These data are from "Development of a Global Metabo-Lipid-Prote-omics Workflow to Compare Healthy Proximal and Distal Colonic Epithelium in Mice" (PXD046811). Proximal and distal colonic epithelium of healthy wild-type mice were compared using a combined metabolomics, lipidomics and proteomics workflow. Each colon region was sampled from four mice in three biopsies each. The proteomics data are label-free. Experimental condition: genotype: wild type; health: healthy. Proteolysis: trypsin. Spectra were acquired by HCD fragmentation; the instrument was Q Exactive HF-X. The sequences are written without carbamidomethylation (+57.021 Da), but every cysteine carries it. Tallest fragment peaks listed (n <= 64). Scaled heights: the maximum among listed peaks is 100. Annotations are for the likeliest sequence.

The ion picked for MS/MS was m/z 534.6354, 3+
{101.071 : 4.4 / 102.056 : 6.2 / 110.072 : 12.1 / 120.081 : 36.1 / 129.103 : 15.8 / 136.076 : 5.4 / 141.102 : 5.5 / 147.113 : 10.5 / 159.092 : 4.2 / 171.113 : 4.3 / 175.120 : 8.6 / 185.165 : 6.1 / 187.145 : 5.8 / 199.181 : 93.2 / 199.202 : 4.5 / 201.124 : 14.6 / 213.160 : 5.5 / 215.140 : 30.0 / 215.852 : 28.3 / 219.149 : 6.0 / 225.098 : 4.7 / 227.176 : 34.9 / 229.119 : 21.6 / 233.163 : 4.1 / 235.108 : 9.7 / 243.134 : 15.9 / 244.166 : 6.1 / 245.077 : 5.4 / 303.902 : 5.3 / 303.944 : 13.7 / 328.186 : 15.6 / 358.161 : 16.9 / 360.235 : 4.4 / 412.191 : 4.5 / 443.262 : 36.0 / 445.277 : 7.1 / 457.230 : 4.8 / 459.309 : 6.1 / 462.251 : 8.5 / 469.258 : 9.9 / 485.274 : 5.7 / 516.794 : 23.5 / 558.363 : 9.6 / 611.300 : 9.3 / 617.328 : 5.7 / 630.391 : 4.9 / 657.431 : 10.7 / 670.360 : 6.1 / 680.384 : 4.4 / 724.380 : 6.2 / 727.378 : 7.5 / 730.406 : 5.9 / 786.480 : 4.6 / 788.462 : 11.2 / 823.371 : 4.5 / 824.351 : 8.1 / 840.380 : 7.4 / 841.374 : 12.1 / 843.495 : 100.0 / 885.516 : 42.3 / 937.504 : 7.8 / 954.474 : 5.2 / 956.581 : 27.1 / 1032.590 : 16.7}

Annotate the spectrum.
885.516: y8, 120.081: immonium F, 443.262: y8²⁺, 215.140: a2, 516.794: y9²⁺, 358.161: b3, 1032.590: y9, 243.134: b2, 328.186: internal DLV, 788.462: y7, 175.120: y1, 102.056: immonium E, 459.309: y4, 457.230: internal EDLV, 680.384: y12²⁺, 360.235: y3

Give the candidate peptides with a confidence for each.
LEDLVFPSEIVGKR
Estimated probability: 0.99
Alternative assignments: nothing close

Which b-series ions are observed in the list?
b2 and b3.

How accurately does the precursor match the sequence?
Against the calculated m/z of 534.6348, the error is +1.2 ppm.